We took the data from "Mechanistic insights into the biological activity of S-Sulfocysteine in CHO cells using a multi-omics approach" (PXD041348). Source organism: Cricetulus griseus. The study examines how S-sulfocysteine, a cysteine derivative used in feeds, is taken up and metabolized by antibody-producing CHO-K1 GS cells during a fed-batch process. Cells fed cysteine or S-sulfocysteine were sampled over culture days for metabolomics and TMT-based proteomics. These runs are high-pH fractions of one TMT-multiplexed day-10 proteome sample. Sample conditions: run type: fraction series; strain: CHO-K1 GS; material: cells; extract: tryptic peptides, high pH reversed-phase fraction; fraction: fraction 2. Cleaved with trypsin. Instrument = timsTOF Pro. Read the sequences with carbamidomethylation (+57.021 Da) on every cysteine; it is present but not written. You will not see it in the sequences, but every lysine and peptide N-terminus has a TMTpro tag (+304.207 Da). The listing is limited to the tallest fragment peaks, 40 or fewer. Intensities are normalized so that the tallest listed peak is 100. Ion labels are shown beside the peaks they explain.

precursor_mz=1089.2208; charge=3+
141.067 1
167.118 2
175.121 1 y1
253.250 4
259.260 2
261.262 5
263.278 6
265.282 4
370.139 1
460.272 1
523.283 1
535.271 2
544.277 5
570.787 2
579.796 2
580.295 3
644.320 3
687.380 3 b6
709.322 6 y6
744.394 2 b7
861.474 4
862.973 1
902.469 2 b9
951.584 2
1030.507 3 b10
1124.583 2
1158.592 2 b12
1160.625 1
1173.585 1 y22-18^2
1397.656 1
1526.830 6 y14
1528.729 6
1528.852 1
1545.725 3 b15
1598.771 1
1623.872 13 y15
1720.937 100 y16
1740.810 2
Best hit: GGGPGGGGTQGAEEEPPPPLQAVLVADSFNR
Conf.: 90%
Share of listed intensity explained: 69%
Bond coverage: 10 of 30
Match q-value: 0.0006
Order not fixed by the main ion series: G1-G6, G8-T9, G11-A12, P18-V25, A26-N30